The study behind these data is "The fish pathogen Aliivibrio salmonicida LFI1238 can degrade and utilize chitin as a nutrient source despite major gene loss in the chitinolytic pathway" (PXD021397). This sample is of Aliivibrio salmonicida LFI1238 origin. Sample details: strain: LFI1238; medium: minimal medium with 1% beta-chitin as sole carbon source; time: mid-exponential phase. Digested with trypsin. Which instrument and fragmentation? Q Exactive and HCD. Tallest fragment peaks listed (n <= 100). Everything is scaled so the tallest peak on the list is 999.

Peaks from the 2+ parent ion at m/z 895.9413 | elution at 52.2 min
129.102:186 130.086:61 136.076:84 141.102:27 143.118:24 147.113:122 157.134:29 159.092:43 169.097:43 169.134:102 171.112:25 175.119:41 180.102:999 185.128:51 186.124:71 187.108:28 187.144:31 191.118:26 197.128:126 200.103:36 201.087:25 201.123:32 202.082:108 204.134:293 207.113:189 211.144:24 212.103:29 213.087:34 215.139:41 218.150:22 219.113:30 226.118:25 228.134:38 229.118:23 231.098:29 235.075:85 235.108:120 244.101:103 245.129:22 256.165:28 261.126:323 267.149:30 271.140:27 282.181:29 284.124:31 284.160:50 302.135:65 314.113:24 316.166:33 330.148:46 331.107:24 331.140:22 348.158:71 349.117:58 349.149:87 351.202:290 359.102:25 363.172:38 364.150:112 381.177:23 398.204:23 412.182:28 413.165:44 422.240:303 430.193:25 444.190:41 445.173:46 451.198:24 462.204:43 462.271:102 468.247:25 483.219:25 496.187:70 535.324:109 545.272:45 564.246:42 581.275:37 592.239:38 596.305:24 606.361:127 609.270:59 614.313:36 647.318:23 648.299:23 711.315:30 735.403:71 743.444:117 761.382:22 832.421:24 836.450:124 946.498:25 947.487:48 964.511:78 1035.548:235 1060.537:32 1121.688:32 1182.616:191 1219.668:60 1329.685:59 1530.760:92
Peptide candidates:
#1 LM(ox)SNFFAQTEALAFGK [0.99]
Mods: oxidation on M2 | Monoisotopic mass: 1789.8709 Da | Error: -1.6 ppm | Cleavages seen: 14 of 15 | Order not shown by the fragments: L1-M2
Annotated peaks:
129.102	y1-H2O
130.086	y1-NH3
147.113	y1
186.124	y2-H2O
187.108	y2-NH3
197.128	b2-CH4SO
204.134	y2
256.165	int. ALA
261.126	b2
284.124	int. TEA-H2O
284.160	b3-CH4SO
302.135	int. TEA
330.148	b3-H2O
331.107	int. M(ox)SN-H2O
331.140	int. SNF-H2O
348.158	b3
349.117	int. M(ox)SN
349.149	int. SNF
351.202	y3
398.204	b4-CH4SO
422.240	y4
430.193	int. AQTE
444.190	b4-H2O
445.173	b4-NH3
462.204	b4
496.187	int. M(ox)SNF
535.324	y5
545.272	b5-CH4SO
581.275	a5
592.239	b5-NH3
606.361	y6
609.270	b5
735.403	y7
836.450	y8
946.498	y9-H2O
947.487	y9-NH3
964.511	y9
1035.548	y10
1182.616	y11
1329.685	y12
1530.760	y14